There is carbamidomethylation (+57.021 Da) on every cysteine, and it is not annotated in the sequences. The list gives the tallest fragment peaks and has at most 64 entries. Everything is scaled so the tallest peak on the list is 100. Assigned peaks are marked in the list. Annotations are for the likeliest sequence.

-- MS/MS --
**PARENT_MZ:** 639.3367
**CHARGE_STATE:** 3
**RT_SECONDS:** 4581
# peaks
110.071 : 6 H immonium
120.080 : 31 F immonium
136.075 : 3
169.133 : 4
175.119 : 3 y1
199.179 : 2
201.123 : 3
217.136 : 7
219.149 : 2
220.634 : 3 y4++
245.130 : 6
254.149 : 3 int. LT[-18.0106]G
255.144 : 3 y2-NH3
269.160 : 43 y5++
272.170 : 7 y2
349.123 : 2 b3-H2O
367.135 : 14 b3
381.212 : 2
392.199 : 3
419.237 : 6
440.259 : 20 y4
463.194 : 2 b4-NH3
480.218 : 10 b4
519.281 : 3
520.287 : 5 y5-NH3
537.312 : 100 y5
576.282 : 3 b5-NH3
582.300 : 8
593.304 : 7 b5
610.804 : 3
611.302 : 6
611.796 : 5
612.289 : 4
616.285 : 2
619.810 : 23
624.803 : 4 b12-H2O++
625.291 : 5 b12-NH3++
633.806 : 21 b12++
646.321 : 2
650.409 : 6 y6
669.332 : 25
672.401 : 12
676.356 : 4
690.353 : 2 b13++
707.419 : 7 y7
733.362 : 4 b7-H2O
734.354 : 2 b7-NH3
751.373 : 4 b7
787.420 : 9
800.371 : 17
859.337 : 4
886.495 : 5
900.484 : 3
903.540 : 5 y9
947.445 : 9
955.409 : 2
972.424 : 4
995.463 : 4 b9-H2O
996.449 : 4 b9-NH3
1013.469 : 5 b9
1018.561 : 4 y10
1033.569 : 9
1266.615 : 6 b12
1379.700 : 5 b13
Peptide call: DNHLLGTFDLT[-18.0106]GIPPAPR, highly likely, 85%
PTMs: dehydration on T11; Theoretical neutral mass: 1914.9952 Da; Precursor mass error: -3.6 ppm; Share of listed intensity explained: 64%; Protein match: Endoplasmic reticulum chaperone BiP (HSPA5, P11021); Position in protein: 475-492; Measured neutral mass: 1914.988 Da; Residues the ladder does not order: D1-H3, G6-T7, L10-T11, P15-A16

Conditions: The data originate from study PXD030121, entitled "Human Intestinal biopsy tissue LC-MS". Biological source: Homo sapiens. Cleavage enzyme: trypsin. Acquisition: HCD on Orbitrap Exploris 480.